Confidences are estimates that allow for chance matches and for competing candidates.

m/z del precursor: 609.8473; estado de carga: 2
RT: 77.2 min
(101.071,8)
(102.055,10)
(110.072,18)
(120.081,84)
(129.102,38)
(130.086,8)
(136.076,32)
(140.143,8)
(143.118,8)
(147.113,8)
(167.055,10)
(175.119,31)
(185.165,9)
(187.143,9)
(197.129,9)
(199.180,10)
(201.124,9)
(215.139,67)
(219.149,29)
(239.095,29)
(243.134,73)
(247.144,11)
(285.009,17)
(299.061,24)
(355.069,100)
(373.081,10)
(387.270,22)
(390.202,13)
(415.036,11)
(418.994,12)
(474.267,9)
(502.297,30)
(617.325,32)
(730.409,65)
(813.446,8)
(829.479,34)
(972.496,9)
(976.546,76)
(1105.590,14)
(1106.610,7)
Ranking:
1) IEFVLDDVIR 90%
Mods: none; Chemical formula: C56H91N13O17; Share of listed intensity explained: 59%; Cleavages seen: 8 of 9; Neutral mass: 1217.680 Da; Order not fixed by the main ion series: V8-I9
Assignments:
102.06	imm(E)
120.08	imm(F)
175.12	y1
215.14	a2
219.15	int. FV-CO
243.13	b2
247.14	int. FV
387.27	y3
390.20	b3
502.30	y4
617.33	y5
730.41	y6
829.48	y7
976.55	y8
1105.59	y9

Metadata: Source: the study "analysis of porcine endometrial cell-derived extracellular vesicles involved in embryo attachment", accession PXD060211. Sample species: Sus scrofa domesticus. Sample conditions: strain: primary endometrial cells; material: extracellular vesicles from cell culture medium; medium: DMEM without fetal bovine serum. The peptides result from digestion with trypsin. The data come from Q Exactive.